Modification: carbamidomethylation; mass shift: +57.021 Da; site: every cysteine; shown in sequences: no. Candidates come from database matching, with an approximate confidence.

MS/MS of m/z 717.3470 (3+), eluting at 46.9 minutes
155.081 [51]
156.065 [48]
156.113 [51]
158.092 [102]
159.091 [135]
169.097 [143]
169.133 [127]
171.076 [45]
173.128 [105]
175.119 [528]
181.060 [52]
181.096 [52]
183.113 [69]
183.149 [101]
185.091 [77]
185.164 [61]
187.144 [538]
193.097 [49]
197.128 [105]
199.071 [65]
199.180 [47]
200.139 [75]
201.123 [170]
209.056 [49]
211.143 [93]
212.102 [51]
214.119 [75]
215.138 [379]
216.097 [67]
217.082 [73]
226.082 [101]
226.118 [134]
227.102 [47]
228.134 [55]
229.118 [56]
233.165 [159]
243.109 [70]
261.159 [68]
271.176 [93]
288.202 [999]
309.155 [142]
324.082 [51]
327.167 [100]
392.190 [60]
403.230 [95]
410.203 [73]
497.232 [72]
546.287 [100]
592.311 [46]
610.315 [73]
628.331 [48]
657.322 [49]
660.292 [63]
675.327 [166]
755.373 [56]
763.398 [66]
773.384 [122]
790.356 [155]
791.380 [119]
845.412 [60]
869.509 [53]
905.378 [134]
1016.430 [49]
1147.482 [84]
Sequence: IPAGTTSYLVNQDDEE(+14.02)DLR, probability 40%; LPAGTTSYLVNQDDEE(+14.02)DLR, probability 40%
Leucine and isoleucine cannot be told apart here.
What each peak is, taking the likeliest candidate: 158.092 is y1-NH3, 169.097 is internal-PA, 175.119 is y1, 183.149 is a2, 201.123 is internal-DL-CO, 211.143 is b2, 214.119 is internal-VN, 226.118 is internal-PAG, 229.118 is internal-DL, 243.109 is internal-NQ, 271.176 is y2-NH3, 288.202 is y2, 327.167 is internal-PAGT, 403.230 is y3, 546.287 is y4, 610.315 is b7-H2O, 628.331 is b7, 657.322 is y5-H2O, 675.327 is y5, 773.384 is b8-H2O, 790.356 is y6, 905.378 is y7, 1147.482 is y9

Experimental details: Peptides were generated by digestion with trypsin. MS2 fragmentation method: HCD.